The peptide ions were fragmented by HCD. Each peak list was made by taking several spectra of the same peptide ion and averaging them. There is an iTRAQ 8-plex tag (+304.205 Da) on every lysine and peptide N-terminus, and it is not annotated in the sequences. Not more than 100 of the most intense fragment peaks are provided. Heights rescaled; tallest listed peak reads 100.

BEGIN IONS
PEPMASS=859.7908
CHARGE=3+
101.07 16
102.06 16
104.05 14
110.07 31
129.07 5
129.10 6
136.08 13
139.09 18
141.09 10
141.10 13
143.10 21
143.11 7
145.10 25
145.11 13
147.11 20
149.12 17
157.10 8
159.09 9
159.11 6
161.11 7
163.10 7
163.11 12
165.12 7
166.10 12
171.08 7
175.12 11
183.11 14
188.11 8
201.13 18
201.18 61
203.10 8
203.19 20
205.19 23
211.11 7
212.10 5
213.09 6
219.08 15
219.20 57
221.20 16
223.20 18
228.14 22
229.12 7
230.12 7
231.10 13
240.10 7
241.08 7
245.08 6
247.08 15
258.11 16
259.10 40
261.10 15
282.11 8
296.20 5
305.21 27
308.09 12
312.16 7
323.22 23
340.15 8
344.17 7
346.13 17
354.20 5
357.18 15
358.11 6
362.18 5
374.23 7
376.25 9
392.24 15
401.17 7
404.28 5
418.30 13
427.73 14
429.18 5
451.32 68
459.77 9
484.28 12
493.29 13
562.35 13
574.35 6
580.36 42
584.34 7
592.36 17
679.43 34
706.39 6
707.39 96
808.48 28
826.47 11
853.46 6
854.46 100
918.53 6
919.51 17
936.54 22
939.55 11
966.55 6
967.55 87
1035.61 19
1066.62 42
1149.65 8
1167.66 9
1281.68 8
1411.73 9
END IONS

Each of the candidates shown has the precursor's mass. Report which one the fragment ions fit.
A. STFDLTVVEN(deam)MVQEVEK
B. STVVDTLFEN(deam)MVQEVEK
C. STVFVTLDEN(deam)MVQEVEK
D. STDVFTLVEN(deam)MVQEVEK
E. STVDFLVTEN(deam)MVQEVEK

E, peptide STVDFLVTEN(deam)MVQEVEK.

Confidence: almost certain, 99%
Peak annotations: Imm-Q (101.07), Imm-E (102.06), Imm-M (104.05), internal-TV-H2O (183.11), internal-TV (201.13), internal-TE-CO (203.10), internal-EV-H2O (211.11), internal-TE-H2O (213.09), internal-N(deam)M-CO (219.08), internal-VQ (228.14), internal-EV (229.12), internal-QE-CO (230.12), internal-TE (231.10), internal-QE-H2O (240.10), internal-EN(deam) (245.08), internal-N(deam)M (247.08), internal-QE (258.11), cleaved tag (305.21), internal-TEN(deam) (346.13), internal-VQE (357.18), internal-VDF (362.18), b1 (392.24), y1 (451.32), y5-H2O^2 (459.77), b2 (493.29), y2-H2O (562.35), b3-H2O (574.35), y2 (580.36), b3 (592.36), y3 (679.43), b4 (707.39), y4 (808.48), a5 (826.47), y12-H2O^2 (853.46), b5 (854.46), y5-H2O (918.53), y5-NH3 (919.51), y5 (936.54), a6 (939.55), b6 (967.55), y6 (1035.61), b7 (1066.62), b8-H2O (1149.65), b8 (1167.66), y8 (1281.68), b10 (1411.73)